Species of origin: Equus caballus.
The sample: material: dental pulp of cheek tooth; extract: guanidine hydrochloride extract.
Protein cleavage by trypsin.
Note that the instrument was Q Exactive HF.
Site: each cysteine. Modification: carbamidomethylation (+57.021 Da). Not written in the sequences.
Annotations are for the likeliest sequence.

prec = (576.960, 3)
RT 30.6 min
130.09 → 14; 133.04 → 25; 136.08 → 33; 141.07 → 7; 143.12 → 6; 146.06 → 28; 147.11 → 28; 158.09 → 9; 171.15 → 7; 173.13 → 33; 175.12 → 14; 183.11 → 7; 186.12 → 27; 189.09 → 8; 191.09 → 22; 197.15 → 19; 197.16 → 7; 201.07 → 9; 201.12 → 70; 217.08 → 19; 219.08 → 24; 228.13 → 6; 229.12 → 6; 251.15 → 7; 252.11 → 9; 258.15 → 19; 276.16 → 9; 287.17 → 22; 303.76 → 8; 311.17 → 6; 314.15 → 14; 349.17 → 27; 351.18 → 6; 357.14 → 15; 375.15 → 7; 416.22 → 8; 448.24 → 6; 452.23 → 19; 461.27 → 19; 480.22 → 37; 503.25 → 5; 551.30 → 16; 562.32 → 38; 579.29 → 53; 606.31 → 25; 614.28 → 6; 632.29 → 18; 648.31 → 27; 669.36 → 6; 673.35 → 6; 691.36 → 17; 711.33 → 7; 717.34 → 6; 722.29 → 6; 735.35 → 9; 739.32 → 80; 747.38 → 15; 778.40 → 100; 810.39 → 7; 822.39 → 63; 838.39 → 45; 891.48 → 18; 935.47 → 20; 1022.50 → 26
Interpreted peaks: y1 +K = 147.11, y2 +E = 276.16, y4 +GK = 461.27, y5 +T = 562.32, y6 +E = 691.36, y7 +S = 778.40, y8 +I = 891.48, b2 +DL = 229.12, b4 +NH = 480.22, b5 +V = 579.29, b6 +C = 739.32, b7 +V = 838.39, y1-NH3 = 130.09, y2-H2O = 258.15, y6-H2O = 673.35, b6-NH3 = 722.29, a2 = 201.12, a4 = 452.23, a5 = 551.30, a6 = 711.33, a7 = 810.39, internal-GK = 186.12, internal-SE-CO = 189.09, internal-SE = 217.08, internal-LN = 228.13, internal-NH = 252.11, internal-TGK = 287.17, internal-NHV = 351.18, internal-SETG = 375.15, internal-ETGK = 416.22, C(cam) immonium = 133.04
Putative IDs:
* DLNHVCVISETGKEK [0.99]
Theoretical neutral mass: 1727.8512 Da
Backbone bonds with an ion: 11 of 14
Order not fixed by the main ion series: D1-L2, N3-H4, G12-K13
Looks chimeric with: MSISEGTVSDK, charge 2, m/z 577.28; its peaks: b2 = 219.08, y3 = 349.17, y4 = 448.24, y6 = 606.31, y7 = 735.35, y8 = 822.39, y9 = 935.47, y10 = 1022.50